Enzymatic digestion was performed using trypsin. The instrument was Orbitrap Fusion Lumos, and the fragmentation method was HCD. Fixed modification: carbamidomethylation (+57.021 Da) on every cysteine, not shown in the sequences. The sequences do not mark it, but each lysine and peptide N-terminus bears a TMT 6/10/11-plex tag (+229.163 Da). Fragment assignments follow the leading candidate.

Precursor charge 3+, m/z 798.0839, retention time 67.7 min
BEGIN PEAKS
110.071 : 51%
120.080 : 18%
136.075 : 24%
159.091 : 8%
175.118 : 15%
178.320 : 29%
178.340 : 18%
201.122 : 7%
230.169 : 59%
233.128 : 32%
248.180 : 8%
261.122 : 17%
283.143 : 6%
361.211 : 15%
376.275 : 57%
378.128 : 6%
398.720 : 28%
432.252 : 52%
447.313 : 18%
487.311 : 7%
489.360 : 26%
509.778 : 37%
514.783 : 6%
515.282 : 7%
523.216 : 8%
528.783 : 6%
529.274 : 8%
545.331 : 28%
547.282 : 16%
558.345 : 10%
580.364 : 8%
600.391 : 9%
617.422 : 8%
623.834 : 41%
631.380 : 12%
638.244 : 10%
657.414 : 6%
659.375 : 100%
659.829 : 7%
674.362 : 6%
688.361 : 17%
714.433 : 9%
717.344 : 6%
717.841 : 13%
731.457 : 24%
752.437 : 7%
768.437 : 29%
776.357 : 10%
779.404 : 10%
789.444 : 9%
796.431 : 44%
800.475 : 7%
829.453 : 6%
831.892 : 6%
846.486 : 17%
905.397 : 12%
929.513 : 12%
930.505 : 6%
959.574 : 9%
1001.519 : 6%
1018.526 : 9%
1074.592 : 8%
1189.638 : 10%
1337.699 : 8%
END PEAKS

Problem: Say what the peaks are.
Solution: 376.275 (y1), 489.360 (y2), 617.422 (y3), 731.457 (y4), 846.486 (y5), 959.574 (y6), 1074.592 (y7), 1189.638 (y8), 361.211 (b1), 432.252 (b2), 545.331 (b3), 659.375 (b4), 796.431 (b5), 398.720 (b5 2+), 528.783 (b7 2+), 659.829 (b9 2+), 717.344 (b10 2+), 600.391 (y3-NH3), 714.433 (y4-NH3), 829.453 (y5-NH3), 779.404 (b5-NH3), 631.380 (a4), 768.437 (a5), 233.128 (PY-CO internal), 261.122 (PY internal), 378.128 (FN[Deamidated]D internal), 523.216 (PYFN[Deamidated] internal), 638.244 (PYFN[Deamidated]D internal), 110.071 (immonium H), 120.080 (immonium F), 136.075 (immonium Y), 230.169 (cleaved tag)

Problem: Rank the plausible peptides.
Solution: MALNHPYFN[Deamidated]DLDNQIK, probability 98%

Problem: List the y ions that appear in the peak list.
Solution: y1, y2, y3, y4, y5, y6, y7 and y8.